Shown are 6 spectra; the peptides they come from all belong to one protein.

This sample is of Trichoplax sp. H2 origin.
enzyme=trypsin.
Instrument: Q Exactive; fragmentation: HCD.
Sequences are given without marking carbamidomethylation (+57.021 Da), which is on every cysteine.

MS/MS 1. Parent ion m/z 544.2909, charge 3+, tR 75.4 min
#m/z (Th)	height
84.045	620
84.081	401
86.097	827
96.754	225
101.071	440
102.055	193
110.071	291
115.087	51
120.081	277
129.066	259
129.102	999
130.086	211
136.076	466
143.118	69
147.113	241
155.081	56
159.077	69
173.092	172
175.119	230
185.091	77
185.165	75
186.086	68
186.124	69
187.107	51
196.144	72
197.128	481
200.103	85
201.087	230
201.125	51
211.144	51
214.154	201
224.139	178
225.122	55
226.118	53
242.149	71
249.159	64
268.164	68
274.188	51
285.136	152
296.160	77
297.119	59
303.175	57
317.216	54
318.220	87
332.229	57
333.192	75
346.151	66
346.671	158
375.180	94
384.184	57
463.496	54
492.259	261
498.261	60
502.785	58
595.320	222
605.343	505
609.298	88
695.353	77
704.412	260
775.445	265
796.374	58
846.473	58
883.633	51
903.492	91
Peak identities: 147.11 [y1 +K], 332.23 [y3 +GK], 492.26 [y4 +C], 605.34 [y5 +I], 303.18 [y5²⁺], 704.41 [y6 +V], 775.45 [y7 +A], 502.79 [y10²⁺ +TGA], 595.32 [y12²⁺ +GQ], 695.35 [y14²⁺ +AE], 242.15 [b2 +QL], 129.10 [y1-H2O], 130.09 [y1-NH3], 224.14 [b2-H2O], 225.12 [b2-NH3], 296.16 [b3-NH3], 609.30 [b6-H2O], 101.07 [a1], 214.15 [a2], 200.10 [int. GAA], 346.15 [int. CGK], 84.05 [imm. E-H2O], 84.08 [imm. K-NH3], 86.10 [imm. L/I], 102.06 [imm. E]
Possible peptides:
1. QLAEGQTGAAVICGKK | 0.99

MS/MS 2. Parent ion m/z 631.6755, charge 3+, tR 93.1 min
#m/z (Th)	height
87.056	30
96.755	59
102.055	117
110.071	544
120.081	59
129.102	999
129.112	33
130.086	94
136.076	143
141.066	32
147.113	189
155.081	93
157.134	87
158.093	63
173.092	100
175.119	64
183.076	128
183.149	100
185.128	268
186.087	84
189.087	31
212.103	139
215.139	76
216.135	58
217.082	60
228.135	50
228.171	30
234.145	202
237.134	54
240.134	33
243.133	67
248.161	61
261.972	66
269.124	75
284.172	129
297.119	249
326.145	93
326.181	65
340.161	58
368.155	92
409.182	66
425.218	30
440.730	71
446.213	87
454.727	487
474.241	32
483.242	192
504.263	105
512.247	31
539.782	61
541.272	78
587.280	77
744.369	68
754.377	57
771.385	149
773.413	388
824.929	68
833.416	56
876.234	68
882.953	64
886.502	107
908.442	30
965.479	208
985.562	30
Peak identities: 147.11 [y1 +K], 234.15 [y2 +S], 773.41 [y7], 886.50 [y8 +I], 985.56 [y9 +V], 833.42 [y15²⁺], 882.95 [y16²⁺ +V], 228.17 [b2 +KV], 771.39 [b7], 908.44 [b8 +H], 454.73 [b8²⁺], 504.26 [b9²⁺ +V], 129.10 [y1-H2O], 130.09 [y1-NH3], 216.14 [y2-H2O], 446.21 [b8-NH3²⁺], 326.15 [int. PNN], 87.06 [imm. N], 102.06 [imm. E], 110.07 [imm. H]
Possible peptides:
1. KVEEEGVHVIPNNTISK | 0.99

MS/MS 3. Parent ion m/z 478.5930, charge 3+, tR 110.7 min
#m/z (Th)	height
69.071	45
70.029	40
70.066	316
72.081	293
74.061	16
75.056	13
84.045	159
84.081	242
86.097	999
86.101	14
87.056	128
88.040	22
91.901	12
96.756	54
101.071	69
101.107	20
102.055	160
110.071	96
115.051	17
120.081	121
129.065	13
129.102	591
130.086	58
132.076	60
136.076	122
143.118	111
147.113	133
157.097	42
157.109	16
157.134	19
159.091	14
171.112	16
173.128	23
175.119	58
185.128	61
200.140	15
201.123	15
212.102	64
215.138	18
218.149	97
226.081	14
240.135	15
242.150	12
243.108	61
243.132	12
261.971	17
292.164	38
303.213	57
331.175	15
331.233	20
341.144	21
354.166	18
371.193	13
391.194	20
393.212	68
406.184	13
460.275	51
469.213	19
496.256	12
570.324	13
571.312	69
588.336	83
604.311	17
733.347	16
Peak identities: 147.11 [y1 +K], 74.06 [y1²⁺], 218.15 [y2 +A], 331.23 [y3 +L], 460.28 [y4 +E], 588.34 [y5 +Q], 292.16 [b2 +KY], 393.21 [b3 +T], 604.31 [b5 +PN], 733.35 [b6 +E], 129.10 [y1-H2O], 130.09 [y1-NH3], 200.14 [y2-H2O], 201.12 [y2-NH3], 570.32 [y5-H2O], 571.31 [y5-NH3], 101.11 [a1], 157.13 [int. LA-CO], 185.13 [int. LA], 212.10 [int. PN], 215.14 [int. EL-CO], 242.15 [int. LQ], 243.13 [int. EL], 341.14 [int. PNE], 371.19 [int. ELQ], 70.07 [imm. P], 84.05 [imm. E-H2O], 84.08 [imm. K-NH3], 86.10 [imm. L/I], 87.06 [imm. N], 101.07 [imm. Q], 102.06 [imm. E], 136.08 [imm. Y]
Possible peptides:
1. KYTPNELQELAK | 0.99

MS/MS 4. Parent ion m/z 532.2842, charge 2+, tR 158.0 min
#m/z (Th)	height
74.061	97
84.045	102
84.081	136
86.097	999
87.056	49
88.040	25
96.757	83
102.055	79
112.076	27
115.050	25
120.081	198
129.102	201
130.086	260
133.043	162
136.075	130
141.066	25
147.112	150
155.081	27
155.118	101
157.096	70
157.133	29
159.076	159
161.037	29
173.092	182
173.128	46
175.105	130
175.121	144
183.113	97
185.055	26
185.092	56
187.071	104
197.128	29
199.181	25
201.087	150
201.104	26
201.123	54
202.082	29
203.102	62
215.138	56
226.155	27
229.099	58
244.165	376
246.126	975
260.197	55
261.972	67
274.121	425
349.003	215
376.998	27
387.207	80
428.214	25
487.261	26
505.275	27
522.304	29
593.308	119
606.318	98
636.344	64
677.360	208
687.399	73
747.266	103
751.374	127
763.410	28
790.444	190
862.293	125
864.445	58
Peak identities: 147.11 [y1 +K], 244.17 [y2 +P], 505.28 [y5 +GGF], 606.32 [y6 +T], 677.36 [y7 +A], 790.44 [y8 +I], 274.12 [b2 +CL], 387.21 [b3 +I], 129.10 [y1-H2O], 130.09 [y1-NH3], 226.16 [y2-H2O], 133.04 [a1], 246.13 [a2], 87.06 [int. GG-CO], 115.05 [int. GG], 141.07 [int. TG-H2O], 155.08 [int. AT-H2O], 159.08 [int. TG], 173.09 [int. AT], 74.06 [imm. T], 84.08 [imm. K-NH3], 86.10 [imm. L/I], 120.08 [imm. F]
Possible peptides:
1. CLIATGGFPK | 0.99

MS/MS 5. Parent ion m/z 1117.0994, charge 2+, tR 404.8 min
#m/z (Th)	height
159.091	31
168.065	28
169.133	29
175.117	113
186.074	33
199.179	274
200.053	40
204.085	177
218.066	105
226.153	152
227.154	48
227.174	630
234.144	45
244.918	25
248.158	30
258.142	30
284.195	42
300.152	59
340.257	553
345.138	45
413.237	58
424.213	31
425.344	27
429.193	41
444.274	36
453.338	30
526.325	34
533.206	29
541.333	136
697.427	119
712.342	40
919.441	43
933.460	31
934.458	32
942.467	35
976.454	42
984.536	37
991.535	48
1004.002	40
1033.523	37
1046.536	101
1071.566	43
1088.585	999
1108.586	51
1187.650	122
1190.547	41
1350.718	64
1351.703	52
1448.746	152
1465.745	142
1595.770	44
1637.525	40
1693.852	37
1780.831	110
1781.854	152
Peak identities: 234.14 [y2 +SK], 444.27 [y4 +PL], 541.33 [y5 +P], 697.43 [y6 +R], 991.54 [y8 +YM], 1088.59 [y9 +P], 1187.65 [y10 +V], 1350.72 [y11 +Y], 1465.75 [y12 +D], 1780.83 [y15 +GEE], 1004.00 [y17²⁺ +LI], 227.17 [b2 +IL], 340.26 [b3 +L], 453.34 [b4 +I], 1046.54 [b9], 1071.57 [y9-NH3], 199.18 [a2], 425.34 [a4], 1108.59 [prec-NH3²⁺], 284.20 [int. LIG], 300.15 [int. IGE], 413.24 [int. LIGE], 429.19 [int. IGEE]
Possible peptides:
1. ILLIGEEDYVPYMRPPLSK | 0.99

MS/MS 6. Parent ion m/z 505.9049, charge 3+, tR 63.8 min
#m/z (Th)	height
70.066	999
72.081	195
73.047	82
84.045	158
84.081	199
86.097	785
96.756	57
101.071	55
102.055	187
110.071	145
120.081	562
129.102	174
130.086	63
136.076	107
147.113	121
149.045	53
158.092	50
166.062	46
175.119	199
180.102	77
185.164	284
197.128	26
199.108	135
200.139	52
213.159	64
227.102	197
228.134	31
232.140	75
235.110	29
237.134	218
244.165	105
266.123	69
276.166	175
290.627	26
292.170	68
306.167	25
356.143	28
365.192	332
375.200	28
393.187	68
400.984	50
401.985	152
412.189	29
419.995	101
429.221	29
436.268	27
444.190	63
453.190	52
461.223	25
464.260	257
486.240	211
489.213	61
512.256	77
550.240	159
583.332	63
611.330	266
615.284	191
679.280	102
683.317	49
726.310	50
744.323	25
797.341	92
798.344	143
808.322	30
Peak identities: 175.12 [y1 +R], 232.14 [y2 +G], 550.24 [y5 +GNM(ox)], 679.28 [y6 +E], 808.32 [y7 +E], 453.19 [y8²⁺ +P], 237.13 [b2 +VH], 365.19 [b3 +Q], 464.26 [b4 +V], 611.33 [b5 +F], 306.17 [b5²⁺], 158.09 [y1-NH3], 429.22 [y4-CH4SO], 486.24 [y5-CH4SO], 615.28 [y6-CH4SO], 744.32 [y7-CH4SO], 444.19 [y8-H2O²⁺], 436.27 [a4], 583.33 [a5], 199.11 [int. PE-CO], 200.14 [int. QV-CO], 227.10 [int. PE], 228.13 [int. QV], 266.12 [int. HQ], 356.14 [int. PEE], 375.20 [int. QVF], 70.07 [imm. P], 72.08 [imm. V], 84.05 [imm. E-H2O], 101.07 [imm. Q], 102.06 [imm. E], 110.07 [imm. H], 120.08 [imm. F]
Possible peptides:
1. VHQVFPEEGNM(ox)GR | 0.99

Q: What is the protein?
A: Uncharacterized protein (TRIADDRAFT_33763, B3SD55, Trichoplax adhaerens).

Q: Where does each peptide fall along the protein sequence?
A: ILLIGEEDYVPYMRPPLSK (54-72), QLAEGQTGAAVICGKK (111-126), CLIATGGFPK (150-159), VHQVFPEEGNMGR (224-236), KVEEEGVHVIPNNTISK (249-265), KYTPNELQELAK (490-501).

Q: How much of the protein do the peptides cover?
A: Sequence coverage: 87/509 residues, 17%.